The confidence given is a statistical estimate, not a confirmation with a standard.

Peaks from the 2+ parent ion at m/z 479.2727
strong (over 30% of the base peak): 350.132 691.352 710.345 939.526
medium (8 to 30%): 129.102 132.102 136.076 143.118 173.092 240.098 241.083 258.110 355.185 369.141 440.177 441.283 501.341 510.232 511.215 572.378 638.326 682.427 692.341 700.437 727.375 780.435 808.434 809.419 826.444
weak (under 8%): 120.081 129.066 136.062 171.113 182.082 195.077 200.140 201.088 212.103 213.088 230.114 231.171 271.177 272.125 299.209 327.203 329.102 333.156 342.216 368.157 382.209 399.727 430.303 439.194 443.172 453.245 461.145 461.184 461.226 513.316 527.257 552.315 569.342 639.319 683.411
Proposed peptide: QEQAAKAVL (confidence 99%)
Monoisotopic mass: 956.5291 Da | Error: +1.8 ppm | Share of listed intensity explained: 47% | Cleavages seen: 6 of 8 | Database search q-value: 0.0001 | Protein: Guanine nucleotide-binding protein-like 3-like protein (GNL3L, Q9NVN8) | Position in protein: 381-389 | Organism: Homo sapiens | Measured neutral mass: 956.531 Da
Ion assignments:
132.102 y(1)
143.118 AV-CO internal
171.113 AV internal
200.140 AK internal
230.114 a(2)
231.171 y(2)
240.098 b(2)-H2O
241.083 b(2)-NH3
258.110 b(2)
271.177 AAK internal
299.209 KAV internal
342.216 AAKA internal
355.185 b(7)-H2O²⁺
368.157 b(3)-H2O
369.141 b(3)-NH3
430.303 y(4)
439.194 b(4)-H2O
440.177 b(4)-NH3
501.341 y(5)
510.232 b(5)-H2O
511.215 b(5)-NH3
572.378 y(6)
638.326 b(6)-H2O
683.411 y(7)-NH3
700.437 y(7)
710.345 b(7)-NH3
727.375 b(7)
808.434 b(8)-H2O
809.419 b(8)-NH3
826.444 b(8)

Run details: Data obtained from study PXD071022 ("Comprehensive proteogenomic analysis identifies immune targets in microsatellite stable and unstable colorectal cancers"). Sample: Homo sapiens. Sample conditions: material: primary tumor tissue (sigmoid colon); clinical group: colon adenocarcinoma; extract: HLA class I peptides (W6/32 immunoprecipitation). Protease: none. Analysis was carried out on Orbitrap Ascend.